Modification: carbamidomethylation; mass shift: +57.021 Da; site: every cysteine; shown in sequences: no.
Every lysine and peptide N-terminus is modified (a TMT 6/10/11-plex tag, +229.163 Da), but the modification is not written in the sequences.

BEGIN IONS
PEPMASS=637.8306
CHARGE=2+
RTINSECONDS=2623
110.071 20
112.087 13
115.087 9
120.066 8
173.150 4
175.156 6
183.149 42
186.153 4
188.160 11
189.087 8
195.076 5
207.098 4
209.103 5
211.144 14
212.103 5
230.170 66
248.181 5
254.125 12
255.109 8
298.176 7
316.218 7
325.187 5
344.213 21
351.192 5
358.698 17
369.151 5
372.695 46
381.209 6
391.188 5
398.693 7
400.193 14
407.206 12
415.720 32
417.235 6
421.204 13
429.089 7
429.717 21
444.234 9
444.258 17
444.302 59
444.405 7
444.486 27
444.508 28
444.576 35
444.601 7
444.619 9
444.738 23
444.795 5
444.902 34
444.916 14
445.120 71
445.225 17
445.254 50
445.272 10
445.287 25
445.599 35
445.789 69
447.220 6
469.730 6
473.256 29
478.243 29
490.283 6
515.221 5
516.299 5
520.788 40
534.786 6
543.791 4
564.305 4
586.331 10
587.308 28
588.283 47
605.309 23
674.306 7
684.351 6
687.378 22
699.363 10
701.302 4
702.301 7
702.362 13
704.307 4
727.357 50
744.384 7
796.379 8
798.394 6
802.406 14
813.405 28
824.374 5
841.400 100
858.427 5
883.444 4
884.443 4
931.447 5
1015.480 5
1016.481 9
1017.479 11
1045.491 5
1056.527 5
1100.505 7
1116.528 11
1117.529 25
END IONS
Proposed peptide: NEDRNPIST
Estimated probability: 99%
Monoisotopic mass: 1273.6465 Da
Bonds covered: 8 of 8
Protein match: Semenogelin-2 (SEMG2, Q02383)
Species: Homo sapiens
Order not shown by the fragments: none
Labelled peaks: 120.066 (y1) | 207.098 (y2) | 417.235 (y4) | 687.378 (y6) | 802.406 (y7) | 931.447 (y8) | 344.213 (b1) | 473.256 (b2) | 588.283 (b3) | 744.384 (b4) | 372.695 (b4²⁺) | 858.427 (b5) | 429.717 (b5²⁺) | 478.243 (b6²⁺) | 534.786 (b7²⁺) | 189.087 (y2-H2O) | 727.357 (b4-NH3) | 841.400 (b5-NH3) | 421.204 (b5-NH3²⁺) | 469.730 (b6-NH3²⁺) | 316.218 (a1) | 298.176 (int PIS) | 325.187 (int NPI) | 515.221 (int EDRN) | 112.087 (Imm-R-NH3) | 230.170 (tag ion)

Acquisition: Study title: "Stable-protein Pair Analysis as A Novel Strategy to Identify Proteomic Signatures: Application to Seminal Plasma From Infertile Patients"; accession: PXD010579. Sample origin: Homo sapiens. Experimental condition: material: seminal plasma. Digested with trypsin. The measurements used LTQ Orbitrap Velos as the mass spectrometer and HCD for fragmentation.